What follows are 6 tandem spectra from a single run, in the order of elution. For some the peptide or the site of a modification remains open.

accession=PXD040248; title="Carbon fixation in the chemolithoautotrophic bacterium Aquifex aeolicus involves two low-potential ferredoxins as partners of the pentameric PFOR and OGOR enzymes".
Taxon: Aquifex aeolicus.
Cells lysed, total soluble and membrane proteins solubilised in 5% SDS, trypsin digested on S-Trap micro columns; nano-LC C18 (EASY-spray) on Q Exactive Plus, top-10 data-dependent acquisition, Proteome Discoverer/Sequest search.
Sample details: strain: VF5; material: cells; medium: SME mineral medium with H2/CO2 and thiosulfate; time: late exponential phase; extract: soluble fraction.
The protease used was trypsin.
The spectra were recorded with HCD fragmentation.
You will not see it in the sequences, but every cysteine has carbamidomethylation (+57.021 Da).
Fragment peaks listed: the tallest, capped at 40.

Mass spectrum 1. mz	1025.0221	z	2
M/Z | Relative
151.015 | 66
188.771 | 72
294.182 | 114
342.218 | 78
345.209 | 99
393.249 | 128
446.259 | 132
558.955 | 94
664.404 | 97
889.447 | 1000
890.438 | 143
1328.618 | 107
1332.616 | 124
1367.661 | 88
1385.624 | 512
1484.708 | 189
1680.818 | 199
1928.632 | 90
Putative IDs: not identified
Observed mass: 2048.030 Da

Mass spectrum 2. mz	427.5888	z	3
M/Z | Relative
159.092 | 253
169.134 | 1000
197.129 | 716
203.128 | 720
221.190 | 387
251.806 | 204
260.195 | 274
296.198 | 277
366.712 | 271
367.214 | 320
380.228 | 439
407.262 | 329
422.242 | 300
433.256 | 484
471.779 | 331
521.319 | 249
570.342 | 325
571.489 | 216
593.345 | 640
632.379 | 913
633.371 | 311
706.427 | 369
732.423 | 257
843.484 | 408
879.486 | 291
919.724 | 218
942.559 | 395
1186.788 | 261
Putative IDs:
#1 AAPVVHIWFLK	0.99
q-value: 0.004; Observed mass: 1279.745 Da
Peak labels:
- 593.345: y4
- 433.256: int. PVVH
- 380.228: y9³⁺
- 843.484: y6
- 942.559: y7
- 706.427: y5
- 471.779: y7²⁺
- 407.262: y3
- 422.242: y6²⁺
- 296.198: int. PVV
- 260.195: y2
- 159.092: imm(W)
- 521.319: y8²⁺

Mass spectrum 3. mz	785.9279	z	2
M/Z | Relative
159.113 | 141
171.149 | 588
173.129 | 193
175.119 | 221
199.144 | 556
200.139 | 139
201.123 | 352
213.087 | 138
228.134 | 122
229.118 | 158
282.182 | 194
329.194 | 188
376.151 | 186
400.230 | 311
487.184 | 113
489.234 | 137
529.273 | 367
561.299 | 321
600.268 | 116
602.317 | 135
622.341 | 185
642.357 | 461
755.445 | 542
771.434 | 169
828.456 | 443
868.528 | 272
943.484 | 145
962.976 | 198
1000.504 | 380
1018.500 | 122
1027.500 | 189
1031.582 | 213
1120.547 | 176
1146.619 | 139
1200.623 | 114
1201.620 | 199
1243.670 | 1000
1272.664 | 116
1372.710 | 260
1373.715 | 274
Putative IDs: no reliable match
Observed mass: 1569.841 Da

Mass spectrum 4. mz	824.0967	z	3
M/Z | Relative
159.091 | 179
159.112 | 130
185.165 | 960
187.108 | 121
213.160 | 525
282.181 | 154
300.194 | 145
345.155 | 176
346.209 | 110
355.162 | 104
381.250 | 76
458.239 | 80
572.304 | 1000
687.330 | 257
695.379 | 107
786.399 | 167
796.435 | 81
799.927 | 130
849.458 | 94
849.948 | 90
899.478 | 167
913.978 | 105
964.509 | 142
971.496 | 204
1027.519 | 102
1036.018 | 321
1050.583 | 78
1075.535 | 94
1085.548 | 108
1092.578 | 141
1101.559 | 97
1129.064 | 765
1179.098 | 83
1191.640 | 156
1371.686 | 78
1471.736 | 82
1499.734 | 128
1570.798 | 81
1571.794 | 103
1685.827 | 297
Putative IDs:
#1 LVSVEDEVVSREEVLVDPEQAK picked at isotope +1	0.99
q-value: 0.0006; Observed mass: 2469.268 Da (M+1 peak)
Peak labels:
- 572.304: y5
- 185.165: a2
- 1129.064: y20²⁺
- 213.160: b2
- 1036.018: y18²⁺
- 687.330: y6
- 971.496: y17²⁺
- 786.399: y7
- 899.478: y8
- 282.181: b3-H2O
- 300.194: b3
- 799.927: y14²⁺
- 159.112: int. VS-CO
- 187.108: int. VS
- 346.209: y3
- 1085.548: y19²⁺
- 913.978: y16²⁺
- 355.162: int. PEQ
- 1571.794: b14 isotope
- 849.458: y15²⁺
- 1471.736: b13
- 1570.798: b14
- 381.250: b4-H2O

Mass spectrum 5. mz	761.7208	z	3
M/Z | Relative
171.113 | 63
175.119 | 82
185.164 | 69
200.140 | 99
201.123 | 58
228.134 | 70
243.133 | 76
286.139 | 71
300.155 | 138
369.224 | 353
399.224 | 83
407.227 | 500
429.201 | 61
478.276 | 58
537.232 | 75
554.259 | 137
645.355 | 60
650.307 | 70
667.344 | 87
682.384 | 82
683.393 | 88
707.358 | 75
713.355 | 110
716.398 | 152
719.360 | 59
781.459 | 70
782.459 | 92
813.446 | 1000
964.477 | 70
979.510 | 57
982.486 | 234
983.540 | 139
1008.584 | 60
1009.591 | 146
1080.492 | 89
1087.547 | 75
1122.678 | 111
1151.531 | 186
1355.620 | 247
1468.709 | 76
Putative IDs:
#1 NILHPM(ox)GWDAFGLPAENAAIK picked at isotope +2	0.85
#2 something else	0.15
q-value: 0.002; Observed mass: 2282.141 Da (M+2 peak)
Peak labels:
- 813.446: y8
- 407.227: y8²⁺
- 1355.620: b12
- 1151.531: b10
- 716.398: y7
- 554.259: int. PAENAA
- 200.140: a2
- 1080.492: b9
- 1468.709: b13
- 228.134: b2
- 171.113: int. GL
- 645.355: y6
- 478.276: b4

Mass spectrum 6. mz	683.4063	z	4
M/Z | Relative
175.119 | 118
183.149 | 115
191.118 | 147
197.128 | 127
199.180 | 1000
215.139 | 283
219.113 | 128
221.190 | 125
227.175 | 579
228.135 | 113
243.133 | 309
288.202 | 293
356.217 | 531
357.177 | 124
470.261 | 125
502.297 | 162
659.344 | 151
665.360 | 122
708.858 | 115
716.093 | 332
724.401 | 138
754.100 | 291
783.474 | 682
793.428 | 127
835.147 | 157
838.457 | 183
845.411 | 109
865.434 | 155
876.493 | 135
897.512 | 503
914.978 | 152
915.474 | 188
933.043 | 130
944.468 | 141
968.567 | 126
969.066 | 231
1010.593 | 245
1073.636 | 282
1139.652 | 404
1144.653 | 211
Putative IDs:
#1 LLEINPLAIVDRGGKPDVLALDAVVK picked at isotope +2	0.90
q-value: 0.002; Observed mass: 2729.596 Da (M+2 peak)
Peak labels:
- 199.180: a2
- 227.175: b2
- 356.217: b3
- 1139.652: y11
- 716.093: y21³⁺
- 754.100: y22³⁺
- 1073.636: y21²⁺
- 969.066: y19²⁺ isotope
- 876.493: y17²⁺
- 933.043: y18²⁺
- 968.567: y19²⁺
- 470.261: int. LEIN
- 357.177: int. EIN